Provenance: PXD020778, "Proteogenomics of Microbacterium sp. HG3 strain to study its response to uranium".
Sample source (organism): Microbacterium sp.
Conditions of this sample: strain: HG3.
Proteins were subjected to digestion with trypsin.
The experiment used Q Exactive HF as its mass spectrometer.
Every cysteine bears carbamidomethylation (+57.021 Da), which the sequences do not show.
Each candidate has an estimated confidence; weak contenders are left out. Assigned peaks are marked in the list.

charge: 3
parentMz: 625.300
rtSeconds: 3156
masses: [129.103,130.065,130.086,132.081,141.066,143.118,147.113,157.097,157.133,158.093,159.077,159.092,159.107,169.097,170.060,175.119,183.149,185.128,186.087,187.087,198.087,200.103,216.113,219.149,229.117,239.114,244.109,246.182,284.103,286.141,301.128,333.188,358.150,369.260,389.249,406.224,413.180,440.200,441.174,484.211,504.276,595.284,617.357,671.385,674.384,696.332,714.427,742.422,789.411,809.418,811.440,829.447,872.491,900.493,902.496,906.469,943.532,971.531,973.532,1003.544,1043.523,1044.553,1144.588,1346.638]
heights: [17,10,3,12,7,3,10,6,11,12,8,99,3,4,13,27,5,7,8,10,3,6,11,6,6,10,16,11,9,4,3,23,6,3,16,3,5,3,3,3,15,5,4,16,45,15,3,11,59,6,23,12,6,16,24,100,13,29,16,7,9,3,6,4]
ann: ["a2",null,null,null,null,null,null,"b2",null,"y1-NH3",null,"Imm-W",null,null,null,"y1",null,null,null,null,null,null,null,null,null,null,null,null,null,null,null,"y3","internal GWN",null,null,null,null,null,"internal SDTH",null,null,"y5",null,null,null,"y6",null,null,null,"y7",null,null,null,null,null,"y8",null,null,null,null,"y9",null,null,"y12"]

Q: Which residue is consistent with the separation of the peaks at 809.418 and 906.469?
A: The spacing of 97.051 matches proline (P), whose residue mass is 97.053.

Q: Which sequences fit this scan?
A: VGWNASDTHPLTFDSAR
Probability correct: 0.99